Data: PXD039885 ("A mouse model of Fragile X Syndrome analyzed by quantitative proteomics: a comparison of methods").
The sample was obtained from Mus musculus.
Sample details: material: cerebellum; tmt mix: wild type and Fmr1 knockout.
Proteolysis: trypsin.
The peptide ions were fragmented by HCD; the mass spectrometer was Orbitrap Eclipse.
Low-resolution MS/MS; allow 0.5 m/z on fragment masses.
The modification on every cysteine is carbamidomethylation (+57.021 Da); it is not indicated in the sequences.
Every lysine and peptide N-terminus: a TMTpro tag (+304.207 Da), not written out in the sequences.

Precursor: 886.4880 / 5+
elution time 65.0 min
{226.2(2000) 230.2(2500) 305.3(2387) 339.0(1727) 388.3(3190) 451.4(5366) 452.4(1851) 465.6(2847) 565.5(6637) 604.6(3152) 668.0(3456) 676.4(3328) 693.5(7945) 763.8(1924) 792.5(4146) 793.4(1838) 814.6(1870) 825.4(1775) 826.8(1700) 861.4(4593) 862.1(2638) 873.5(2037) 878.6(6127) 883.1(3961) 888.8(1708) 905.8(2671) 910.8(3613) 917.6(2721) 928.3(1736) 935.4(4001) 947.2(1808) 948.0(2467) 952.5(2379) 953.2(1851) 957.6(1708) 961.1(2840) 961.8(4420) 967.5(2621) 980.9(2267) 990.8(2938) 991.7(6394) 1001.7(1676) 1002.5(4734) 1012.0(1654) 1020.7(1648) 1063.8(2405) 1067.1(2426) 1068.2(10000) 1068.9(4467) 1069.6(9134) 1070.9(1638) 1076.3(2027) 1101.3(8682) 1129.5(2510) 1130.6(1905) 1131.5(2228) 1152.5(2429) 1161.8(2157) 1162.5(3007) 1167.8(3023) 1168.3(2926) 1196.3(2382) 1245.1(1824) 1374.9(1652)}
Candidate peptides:
  AIDALREFNEEGALSVLQQFKESDLSHVQNK: secure, 99%
Mass error: +2.9 ppm | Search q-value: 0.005 | Observed mass: 4427.404 Da | Order not shown by the fragments: A1-D3, A4-R6, E7-N9, E10-G12, V16-L17, K21-S26
Peak annotations:
mz,ion
226.2,y_1(2+)
451.4,y_1
452.4,y_1+i
465.6,y_5(2+)
565.5,y_2
604.6,b_3
668.0,b_9(2+)
693.5,y_3
792.5,y_4
793.4,y_4+i
825.4,b_12(2+)
861.4,b_13(2+)
883.1,prec-H2O(5+)
917.6,b_14(2+)
947.2,y_11(2+)
961.1,b_15(2+)
1001.7,b_16-H2O(2+)
1020.7,y_12(2+)
1067.1,b_17(2+)
1131.5,b_18(2+)
1162.5,y_25(3+)
1167.8,b_26(3+)
1196.3,y_15-H2O(2+)